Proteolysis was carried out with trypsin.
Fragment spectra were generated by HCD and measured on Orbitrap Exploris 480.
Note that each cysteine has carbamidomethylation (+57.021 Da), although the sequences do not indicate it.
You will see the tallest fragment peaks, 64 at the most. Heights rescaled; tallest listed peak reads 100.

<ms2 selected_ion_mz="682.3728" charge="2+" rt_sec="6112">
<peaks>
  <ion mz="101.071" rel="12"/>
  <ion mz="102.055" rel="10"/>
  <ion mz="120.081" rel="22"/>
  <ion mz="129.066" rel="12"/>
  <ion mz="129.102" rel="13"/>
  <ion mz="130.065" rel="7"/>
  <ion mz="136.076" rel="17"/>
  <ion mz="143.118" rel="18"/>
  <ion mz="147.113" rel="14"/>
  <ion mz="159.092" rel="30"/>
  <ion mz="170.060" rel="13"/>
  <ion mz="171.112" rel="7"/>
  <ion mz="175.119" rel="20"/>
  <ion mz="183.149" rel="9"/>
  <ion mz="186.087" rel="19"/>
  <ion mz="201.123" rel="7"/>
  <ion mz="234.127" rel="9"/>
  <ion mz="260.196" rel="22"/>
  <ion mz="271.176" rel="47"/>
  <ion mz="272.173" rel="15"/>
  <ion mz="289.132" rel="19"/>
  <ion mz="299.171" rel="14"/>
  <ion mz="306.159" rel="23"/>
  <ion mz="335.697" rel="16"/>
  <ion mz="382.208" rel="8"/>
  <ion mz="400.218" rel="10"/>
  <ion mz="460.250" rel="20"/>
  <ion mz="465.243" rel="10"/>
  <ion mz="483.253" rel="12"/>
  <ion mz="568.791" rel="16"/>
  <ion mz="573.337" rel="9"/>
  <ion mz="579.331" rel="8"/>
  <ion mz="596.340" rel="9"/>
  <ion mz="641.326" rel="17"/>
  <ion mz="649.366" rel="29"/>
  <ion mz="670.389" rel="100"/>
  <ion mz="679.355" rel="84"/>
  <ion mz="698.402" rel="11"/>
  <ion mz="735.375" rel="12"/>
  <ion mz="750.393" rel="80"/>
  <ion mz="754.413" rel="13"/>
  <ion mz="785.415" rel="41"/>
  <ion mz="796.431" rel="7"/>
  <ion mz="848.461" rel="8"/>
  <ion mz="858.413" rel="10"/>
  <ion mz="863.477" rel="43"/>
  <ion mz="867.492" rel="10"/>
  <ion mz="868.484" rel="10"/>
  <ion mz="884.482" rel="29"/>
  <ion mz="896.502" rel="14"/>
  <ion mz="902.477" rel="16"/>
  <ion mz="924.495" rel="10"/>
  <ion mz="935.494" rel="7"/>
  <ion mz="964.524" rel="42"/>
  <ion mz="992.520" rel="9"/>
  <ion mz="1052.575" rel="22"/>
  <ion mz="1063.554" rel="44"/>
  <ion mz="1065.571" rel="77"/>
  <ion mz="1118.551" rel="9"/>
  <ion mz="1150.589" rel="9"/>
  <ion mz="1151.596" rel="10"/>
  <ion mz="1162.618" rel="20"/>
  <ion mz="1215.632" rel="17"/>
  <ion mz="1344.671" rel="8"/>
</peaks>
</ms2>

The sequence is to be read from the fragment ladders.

Given a precursor m/z of 682.3728 and a charge of 2+, the neutral mass equals 1362.731 Da.

y series, reading in from the C-terminus, initial value water plus a proton (19.018):
y1 175.119: +156.101 = R
y2 272.173: +97.054 = P
y(n) 679.355: +407.182 = residues not identified by this step
y(n) 750.393: +71.038 = A
y(n) 863.477: +113.084 = L/I
y(n) 964.524: +101.047 = T
y(n) 1065.571: +101.047 = T
What remains between the final y ion and the whole peptide (MH+)? 298.17 = residues not identified by this step

Take a proton (1.007) as the start and read the b series from the N-terminus:
b(n) 129.066: +128.059 = a gap that fits Q, or A + G (order open)
b(n) 186.087: +57.021 = G
b(n) 299.171: +113.084 = L/I
b(n) 400.218: +101.047 = T

What the steps support is {128.059}GLTTLA{407.182}PR; they leave the rest open. Any L could be I.

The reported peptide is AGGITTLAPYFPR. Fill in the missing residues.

AG accounts for the 128.059 gap (calc. 128.059).
PYF accounts for the 407.182 gap (calc. 407.185).
Whole peptide: calculated 1362.730 Da, measured 1362.731.

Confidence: confident, 99%
Labelled peaks: 175.119: y(1), 272.173: y(2), 679.355: y(5), 750.393: y(6), 863.477: y(7), 964.524: y(8), 1065.571: y(9), 129.066: b(2), 186.087: b(3), 299.171: b(4), 400.218: b(5), 382.208: b(5)-H2O, 483.253: b(6)-H2O, 596.340: b(7)-H2O, 101.071: a(2), 271.176: a(4), 120.081: immonium F, 136.076: immonium Y
Likely also present: GAEVGAHILSGAVVDPIGIDR [z=3] - 460.250: y(4), 573.337: y(5), 670.389: y(6), 735.375: b(8), 785.415: y(7), 848.461: b(9), 884.482: y(8), 935.494: b(10), 992.520: b(11), 1063.554: b(12), 1162.618: b(13)